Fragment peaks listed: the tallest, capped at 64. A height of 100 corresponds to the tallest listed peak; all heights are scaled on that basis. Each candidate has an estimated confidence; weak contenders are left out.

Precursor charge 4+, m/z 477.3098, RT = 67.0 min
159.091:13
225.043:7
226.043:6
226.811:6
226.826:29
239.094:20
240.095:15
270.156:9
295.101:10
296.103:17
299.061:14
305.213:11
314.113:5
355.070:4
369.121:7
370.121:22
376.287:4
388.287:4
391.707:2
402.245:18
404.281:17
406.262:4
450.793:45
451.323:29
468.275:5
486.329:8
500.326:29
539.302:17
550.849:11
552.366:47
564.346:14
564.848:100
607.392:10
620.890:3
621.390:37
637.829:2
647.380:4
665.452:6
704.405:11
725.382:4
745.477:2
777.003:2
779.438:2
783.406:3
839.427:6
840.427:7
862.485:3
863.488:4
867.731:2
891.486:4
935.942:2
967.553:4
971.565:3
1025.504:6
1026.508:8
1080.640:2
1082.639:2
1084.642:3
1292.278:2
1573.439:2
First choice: [TMTpro]-YK[TMTpro]VELITK[TMTpro]
How sure: near certain
Lower-ranked matches: -
Modified residues: a TMTpro tag on the N-terminus, a TMTpro tag on K2 and a TMTpro tag on K8; Chemical formula: C71[13C]21H155N13[15N]6O22; Theoretical neutral mass: 1905.2121 Da; Precursor error: -1.0 ppm; Backbone bonds with an ion: 7 of 7; Species: Bdellovibrio bacteriovorus; Residues whose order the peaks leave open: none
Peak labels:
m/z 564.848: b4++
m/z 552.366: y2
m/z 450.793: b2++
m/z 621.390: b5++
m/z 451.323: y1
m/z 500.326: b3++
m/z 305.213: tag ion
m/z 665.452: y3
m/z 468.275: b1
Probable second peptide in the scan: [TMTpro]-VWGGWHLNR [z=3] - y3 402.245, y4 539.302, b3 647.380, b4 704.405, y5 725.382, y7 839.427, y8 1025.504

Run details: The specimen is from Bdellovibrio bacteriovorus HD100. Sample conditions: strain: HD100 and K-12 MG1655; material: cell pellet; genotype: wild type; medium: Ca/HEPES buffer. Proteins were digested with trypsin. Note that the instrument was Orbitrap Fusion Lumos.